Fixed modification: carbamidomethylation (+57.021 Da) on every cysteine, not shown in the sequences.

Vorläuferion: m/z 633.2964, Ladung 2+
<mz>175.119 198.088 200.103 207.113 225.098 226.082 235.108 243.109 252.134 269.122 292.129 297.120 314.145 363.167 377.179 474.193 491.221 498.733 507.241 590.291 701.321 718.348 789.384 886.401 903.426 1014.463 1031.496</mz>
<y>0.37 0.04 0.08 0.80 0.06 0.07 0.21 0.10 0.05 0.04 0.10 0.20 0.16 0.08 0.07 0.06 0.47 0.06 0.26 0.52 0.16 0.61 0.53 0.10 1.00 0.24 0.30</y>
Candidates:
1. AYQNAQVNSDR [99%]
Modifications: none | Monoisotopic mass: 1264.5796 Da | Error: -1.1 ppm | Matched intensity: 92% | Cleavages seen: 8 of 10 | Organism: Pseudomonas aeruginosa | Observed mass: 1264.578 Da | Order taken from the database: A1-Y2, S9-D10
Assignments: 175.119 y1, 200.103 internal AQ, 207.113 a2, 235.108 b2, 243.109 internal QN, 292.129 internal YQ, 314.145 internal QNA, 363.167 b3, 377.179 y3, 474.193 y4-17, 491.221 y4, 507.241 y9-18^2+, 590.291 y5, 701.321 y6-17, 718.348 y6, 789.384 y7, 886.401 y8-17, 903.426 y8, 1014.463 y9-17, 1031.496 y9

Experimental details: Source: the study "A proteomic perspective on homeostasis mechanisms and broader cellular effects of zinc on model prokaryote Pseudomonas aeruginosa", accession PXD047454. Species of origin: Pseudomonas aeruginosa PAO1. Recorded for this sample: material: cells; medium: M9 minimal medium; time: 16 h (mid-log phase). For digestion, trypsin was used. The measurements were made on Q Exactive.